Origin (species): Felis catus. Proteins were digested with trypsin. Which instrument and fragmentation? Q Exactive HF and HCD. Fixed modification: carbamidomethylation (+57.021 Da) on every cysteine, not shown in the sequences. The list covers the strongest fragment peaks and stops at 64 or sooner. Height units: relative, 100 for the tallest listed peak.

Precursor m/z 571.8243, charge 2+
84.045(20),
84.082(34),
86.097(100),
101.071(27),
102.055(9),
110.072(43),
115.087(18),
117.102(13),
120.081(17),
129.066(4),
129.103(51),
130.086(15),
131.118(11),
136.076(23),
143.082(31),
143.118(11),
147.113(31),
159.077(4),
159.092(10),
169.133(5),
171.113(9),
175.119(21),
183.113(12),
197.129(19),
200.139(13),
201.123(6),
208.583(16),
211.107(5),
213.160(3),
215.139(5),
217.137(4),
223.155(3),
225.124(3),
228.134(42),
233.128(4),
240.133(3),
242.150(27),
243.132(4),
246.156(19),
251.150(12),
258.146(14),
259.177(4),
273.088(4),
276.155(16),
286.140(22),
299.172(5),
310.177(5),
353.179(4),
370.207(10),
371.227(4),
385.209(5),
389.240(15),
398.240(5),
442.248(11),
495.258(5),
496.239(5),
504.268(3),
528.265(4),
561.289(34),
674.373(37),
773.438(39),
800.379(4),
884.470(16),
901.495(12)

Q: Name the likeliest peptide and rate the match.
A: {"AAVQVLGDIEK": 0.99}

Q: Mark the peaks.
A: imm(E-H2O) = 84.045, imm(K-NH3) = 84.082, imm(L/I) = 86.097, imm(Q) = 101.071, imm(E) = 102.055, a2 = 115.087, y1-H2O = 129.103, y1-NH3 = 130.086, b2 = 143.082, int. AV-CO = 143.118, y1 = 147.113, int. AV = 171.113, int. VQ-CO = 200.139, int. VL = 213.160, int. IE-CO = 215.139, int. IE-H2O = 225.124, int. VQ = 228.134, b3 = 242.150, int. IE = 243.132, y2-H2O = 258.146, y2 = 276.155, int. LGD = 286.140, int. AVQ = 299.172, b4-NH3 = 353.179, b4 = 370.207, y3-H2O = 371.227, int. VLGD = 385.209, y3 = 389.240, int. AVQV = 398.240, y8-H2O(2+) = 442.248, y4 = 504.268, y5 = 561.289, y6 = 674.373, y7 = 773.438, y8-NH3 = 884.470, y8 = 901.495